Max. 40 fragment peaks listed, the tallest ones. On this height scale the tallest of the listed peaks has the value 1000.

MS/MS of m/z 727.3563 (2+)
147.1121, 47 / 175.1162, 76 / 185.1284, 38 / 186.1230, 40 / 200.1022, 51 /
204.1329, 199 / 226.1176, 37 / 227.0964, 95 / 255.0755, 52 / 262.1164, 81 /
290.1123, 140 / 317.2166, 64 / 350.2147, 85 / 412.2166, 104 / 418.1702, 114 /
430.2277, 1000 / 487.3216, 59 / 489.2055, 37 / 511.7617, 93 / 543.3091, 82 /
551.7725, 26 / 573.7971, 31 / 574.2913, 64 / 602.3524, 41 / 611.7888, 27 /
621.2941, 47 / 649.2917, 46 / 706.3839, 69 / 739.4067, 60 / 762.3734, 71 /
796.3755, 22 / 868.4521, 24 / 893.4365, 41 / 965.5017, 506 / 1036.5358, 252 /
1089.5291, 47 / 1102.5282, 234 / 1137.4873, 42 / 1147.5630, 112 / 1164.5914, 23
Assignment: SW[Oxidation]QAPEHDGLLGK (likely)
Neutral mass: 1452.698 Da
Fragment matches:
147.1121, 47 = y1 / 175.1162, 76 = none / 185.1284, 38 = none / 186.1230, 40 = y2-18 / 200.1022, 51 = int. QA /
204.1329, 199 = y2 / 226.1176, 37 = none / 227.0964, 95 = none / 255.0755, 52 = none / 262.1164, 81 = a2 /
290.1123, 140 = b2 / 317.2166, 64 = y3 / 350.2147, 85 = none / 412.2166, 104 = none / 418.1702, 114 = b3 /
430.2277, 1000 = none / 487.3216, 59 = y5 / 489.2055, 37 = b4 / 511.7617, 93 = none / 543.3091, 82 = none /
551.7725, 26 = none / 573.7971, 31 = y11-18(2+) / 574.2913, 64 = y11-17(2+) / 602.3524, 41 = y6 / 611.7888, 27 = none /
621.2941, 47 = none / 649.2917, 46 = int. PEHDGL / 706.3839, 69 = none / 739.4067, 60 = y7 / 762.3734, 71 = none /
796.3755, 22 = none / 868.4521, 24 = y8 / 893.4365, 41 = none / 965.5017, 506 = y9 / 1036.5358, 252 = y10 /
1089.5291, 47 = none / 1102.5282, 234 = none / 1137.4873, 42 = b10 / 1147.5630, 112 = y11-17 / 1164.5914, 23 = y11

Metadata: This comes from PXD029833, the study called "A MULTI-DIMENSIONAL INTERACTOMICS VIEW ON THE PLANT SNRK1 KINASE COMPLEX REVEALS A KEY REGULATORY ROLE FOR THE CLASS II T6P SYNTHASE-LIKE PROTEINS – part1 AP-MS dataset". The sample was prepared from Arabidopsis thaliana. Digestion protease: trypsin.